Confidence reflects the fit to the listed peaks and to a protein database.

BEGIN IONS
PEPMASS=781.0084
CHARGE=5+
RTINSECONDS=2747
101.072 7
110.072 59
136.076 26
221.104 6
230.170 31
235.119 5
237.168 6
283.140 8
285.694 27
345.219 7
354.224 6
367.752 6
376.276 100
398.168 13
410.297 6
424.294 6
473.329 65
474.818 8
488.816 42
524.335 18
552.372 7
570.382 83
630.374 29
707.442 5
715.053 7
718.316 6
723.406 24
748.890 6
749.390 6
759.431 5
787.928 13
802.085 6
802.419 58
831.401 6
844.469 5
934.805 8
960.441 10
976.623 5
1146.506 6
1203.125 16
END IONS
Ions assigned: y1 376.28, y2 473.33, y2²⁺ 237.17, y3 570.38, y3²⁺ 285.69, y4 707.44, y4²⁺ 354.22, y11²⁺ 748.89, b2²⁺ 367.75, b3²⁺ 424.29, b4 976.62, b4²⁺ 488.82, b5²⁺ 524.34, b7²⁺ 630.37, b9²⁺ 723.41, b10²⁺ 787.93, b11²⁺ 844.47, b15³⁺ 715.05, b17²⁺ 1203.13, b17³⁺ 802.42, b21³⁺ 934.81, y3-H2O 552.37, int. HP 235.12, int. PGQ 283.14, int. DPGQ 398.17, int. PRSDFD 718.32, Imm-Q 101.07, Imm-H 110.07, Imm-Y 136.08, tag ion 230.17, y11²⁺+i 749.39
Assignment: [TMT6plex]-FK[TMT6plex]LEAPDADELPRSDFDPGQDTYQHPPK[TMT6plex]
P(correct): 0.99
Formula: C167[13C]12H269N40[15N]3O54 | Precursor error: +3.0 ppm | Intensity explained: 92% | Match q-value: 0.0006 | Neutral mass: 3900.006 Da | Residues the ladder does not order: F1-K2, P6-D7, A8-D9, P12-D15, F16-D17, P18-D21, T22-Q24

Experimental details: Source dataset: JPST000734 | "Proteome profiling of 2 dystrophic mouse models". Sample: Mus musculus. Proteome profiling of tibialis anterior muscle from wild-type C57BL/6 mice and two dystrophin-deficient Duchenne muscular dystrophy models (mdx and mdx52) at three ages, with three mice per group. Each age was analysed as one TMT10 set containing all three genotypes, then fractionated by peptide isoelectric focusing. Sample details: strain: C57BL/6 background; material: tibialis anterior muscle; health: mixed: healthy and Duchenne muscular dystrophy models; multiplexed genotypes: wild type, mdx, mdx52 (3 mice each); fraction: IEF fraction 37. Proteolysis was carried out with trypsin. Mass spectrometer: Q Exactive. Fragmentation method: HCD.